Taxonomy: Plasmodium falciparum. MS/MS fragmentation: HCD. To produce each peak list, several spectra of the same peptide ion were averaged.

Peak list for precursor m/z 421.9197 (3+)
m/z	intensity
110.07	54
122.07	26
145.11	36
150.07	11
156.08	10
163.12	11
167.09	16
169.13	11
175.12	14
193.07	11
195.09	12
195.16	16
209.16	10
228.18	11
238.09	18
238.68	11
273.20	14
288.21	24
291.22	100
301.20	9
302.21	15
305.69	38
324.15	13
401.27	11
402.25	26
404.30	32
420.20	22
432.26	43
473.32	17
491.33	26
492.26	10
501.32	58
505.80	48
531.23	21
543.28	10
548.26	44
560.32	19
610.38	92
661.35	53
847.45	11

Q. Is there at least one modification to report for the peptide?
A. Yes. What should be reported: an iTRAQ 4-plex tag on the N-terminus and an iTRAQ 4-plex tag on K1.

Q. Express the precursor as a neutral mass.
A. Neutral mass: 1262.737 Da; formula: (m/z − 1.00728) × 3.

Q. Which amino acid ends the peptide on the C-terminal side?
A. R, arginine.

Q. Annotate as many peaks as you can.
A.
ion	m/z
y1 +R	175.12
y3 +MN	420.20
y4 +Q	548.26
y5 +L	661.35
y7 +SV	847.45
b1^2+ +(itraq4)-K(itraq4)	209.16
b3^2+ +SV	302.21
y4-NH3	531.23
tag ion	145.11

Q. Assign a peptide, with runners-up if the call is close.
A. (itraq4)-K(itraq4)SVLQMNR (confident, 99%)

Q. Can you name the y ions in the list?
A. y1, y3, y4, y5 and y7.